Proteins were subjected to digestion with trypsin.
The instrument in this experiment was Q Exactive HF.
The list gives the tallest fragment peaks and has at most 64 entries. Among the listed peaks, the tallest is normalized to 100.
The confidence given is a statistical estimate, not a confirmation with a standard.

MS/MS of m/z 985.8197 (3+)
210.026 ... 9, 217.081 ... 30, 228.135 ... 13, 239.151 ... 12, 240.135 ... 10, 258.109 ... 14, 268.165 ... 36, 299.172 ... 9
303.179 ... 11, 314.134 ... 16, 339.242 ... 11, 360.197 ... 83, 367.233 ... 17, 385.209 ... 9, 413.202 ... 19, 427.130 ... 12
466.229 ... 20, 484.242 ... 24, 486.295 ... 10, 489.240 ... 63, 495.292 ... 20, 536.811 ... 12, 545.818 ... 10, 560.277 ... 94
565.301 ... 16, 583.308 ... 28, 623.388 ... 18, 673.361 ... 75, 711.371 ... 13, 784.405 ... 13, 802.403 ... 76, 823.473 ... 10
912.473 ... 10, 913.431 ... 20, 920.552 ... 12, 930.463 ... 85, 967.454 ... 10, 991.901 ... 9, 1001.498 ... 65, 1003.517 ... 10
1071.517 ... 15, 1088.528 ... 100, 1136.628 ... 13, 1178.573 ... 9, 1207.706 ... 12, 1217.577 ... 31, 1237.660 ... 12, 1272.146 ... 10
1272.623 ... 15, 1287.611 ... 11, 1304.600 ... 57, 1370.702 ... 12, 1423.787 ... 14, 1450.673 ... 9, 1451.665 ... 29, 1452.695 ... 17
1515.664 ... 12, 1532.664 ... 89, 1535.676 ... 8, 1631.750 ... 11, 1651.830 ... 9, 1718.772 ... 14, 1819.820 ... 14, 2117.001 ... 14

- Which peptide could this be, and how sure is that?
  SEPVAVQKPTVTSVC(nem)SESAQELAEGQR (99%)

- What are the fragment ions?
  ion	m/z
b2	217.081
internal VQ	228.135
internal QE	258.109
internal PVA	268.165
internal AVQ	299.172
y2	303.179
b3	314.134
y3	360.197
internal PVAV	367.233
a4	385.209
b4	413.202
b5-H2O	466.229
b5	484.242
y4	489.240
internal PVAVQ	495.292
y5	560.277
b6-H2O	565.301
b6	583.308
internal PVAVQK	623.388
y6	673.361
b7	711.371
y7-H2O	784.405
y7	802.403
y8-NH3	913.431
y8	930.463
y9	1001.498
y10-NH3	1071.517
y10	1088.528
b11	1136.628
y21-NH3^2+	1178.573
y11	1217.577
b12	1237.660
y12	1304.600
b14	1423.787
y13	1532.664
y14	1631.750
b15	1651.830
y15	1718.772
y16	1819.820
y19	2117.001

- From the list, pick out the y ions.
  y2, y3, y4, y5, y6, y7, y8, y9, y10, y11, y12, y13, y14, y15, y16 and y19.